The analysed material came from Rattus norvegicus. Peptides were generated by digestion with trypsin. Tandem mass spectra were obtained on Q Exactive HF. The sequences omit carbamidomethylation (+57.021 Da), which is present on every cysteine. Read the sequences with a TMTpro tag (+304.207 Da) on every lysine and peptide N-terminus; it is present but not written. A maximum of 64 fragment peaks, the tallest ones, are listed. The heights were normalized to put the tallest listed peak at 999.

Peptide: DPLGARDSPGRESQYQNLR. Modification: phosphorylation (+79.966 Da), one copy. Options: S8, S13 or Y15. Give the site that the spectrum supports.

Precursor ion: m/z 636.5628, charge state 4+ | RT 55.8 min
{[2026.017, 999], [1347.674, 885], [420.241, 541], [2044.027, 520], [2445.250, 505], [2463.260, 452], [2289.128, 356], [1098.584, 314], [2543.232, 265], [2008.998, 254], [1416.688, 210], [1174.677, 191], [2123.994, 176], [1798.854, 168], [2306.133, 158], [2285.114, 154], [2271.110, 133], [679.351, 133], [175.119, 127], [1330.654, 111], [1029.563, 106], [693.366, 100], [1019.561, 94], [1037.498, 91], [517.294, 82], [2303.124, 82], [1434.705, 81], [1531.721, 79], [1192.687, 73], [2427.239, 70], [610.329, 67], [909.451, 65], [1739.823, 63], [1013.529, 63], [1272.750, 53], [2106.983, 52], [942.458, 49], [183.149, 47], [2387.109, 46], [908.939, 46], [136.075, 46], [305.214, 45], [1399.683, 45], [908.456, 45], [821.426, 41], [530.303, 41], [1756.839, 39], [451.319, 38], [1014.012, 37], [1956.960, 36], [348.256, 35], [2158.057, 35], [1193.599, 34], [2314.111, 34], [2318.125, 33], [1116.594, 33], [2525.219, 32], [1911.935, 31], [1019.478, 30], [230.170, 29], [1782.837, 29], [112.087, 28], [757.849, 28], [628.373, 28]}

On the basis of y8 at 1037.498, y9 at 1193.599 and y11 at 1347.674, the site that fits is S8, not S13. The site that agrees with y5 at 693.366, y8 at 1037.498 and y11 at 1347.674 is S8 and not Y15. The site is S8, and the peptide is written DPLGARDS[Phospho]PGRESQYQNLR.

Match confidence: 99%
Annotated peaks:
- y18-H3PO4, 2026.017
- y11, 1347.674
- b1, 420.241
- b16-H3PO4, 2044.027
- b8-H3PO4, 1098.584
- precursor, 2543.232
- y12-H3PO4, 1416.688
- y18, 2123.994
- y1, 175.119
- y11-NH3, 1330.654
- b7, 1029.563
- y5, 693.366
- y8, 1037.498
- b2, 517.294
- y13-H3PO4, 1531.721
- int. PLGARD, 610.329
- y18-NH3, 2106.983
- Imm-Y, 136.075
- whole tag, 305.214
- y7, 908.456
- y6, 821.426
- y4, 530.303
- b17-H3PO4, 2158.057
- y9, 1193.599
- Imm-R-NH3, 112.087